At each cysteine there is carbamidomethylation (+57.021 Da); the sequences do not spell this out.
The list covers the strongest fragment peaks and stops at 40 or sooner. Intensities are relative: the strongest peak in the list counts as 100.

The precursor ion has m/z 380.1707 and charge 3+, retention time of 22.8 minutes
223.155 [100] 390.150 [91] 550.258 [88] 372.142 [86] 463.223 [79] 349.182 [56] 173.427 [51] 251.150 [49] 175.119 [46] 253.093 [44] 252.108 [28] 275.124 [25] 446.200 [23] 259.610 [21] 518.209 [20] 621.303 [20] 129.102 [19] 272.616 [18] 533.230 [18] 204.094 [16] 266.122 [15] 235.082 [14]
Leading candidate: DHHQASNSSR [99%]
Mods: none; Theoretical neutral mass: 1137.4911 Da; Matched intensity: 70%; Cleavages seen: 7 of 9; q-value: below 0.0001; Organism: Homo sapiens; Measured neutral mass: 1137.490 Da; Order not shown by the fragments: D1-H2
Labelled peaks:
223.155 [100][unassigned] 390.150 [91][b3] 550.258 [88][y5] 372.142 [86][b3-H2O] 463.223 [79][y4] 349.182 [56][y3] 173.427 [51][unassigned] 251.150 [49][unassigned] 175.119 [46][y1] 253.093 [44][b2] 252.108 [28][unassigned] 275.124 [25][internal HH] 446.200 [23][y4-NH3] 259.610 [21][b4^2] 518.209 [20][b4] 621.303 [20][y6] 129.102 [19][unassigned] 272.616 [18][unassigned] 533.230 [18][y5-NH3] 204.094 [16][unassigned] 266.122 [15][internal HQ] 235.082 [14][b2-H2O]

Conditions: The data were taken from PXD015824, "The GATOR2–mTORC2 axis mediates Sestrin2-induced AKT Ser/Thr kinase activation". The sample originates from Homo sapiens. Sample details: strain: HepG2; material: cell lysate; extract: anti-Flag pull-down; time: 24 h after adenovirus. The proteins had been digested by trypsin. MS/MS on Orbitrap Fusion, fragmentation by HCD.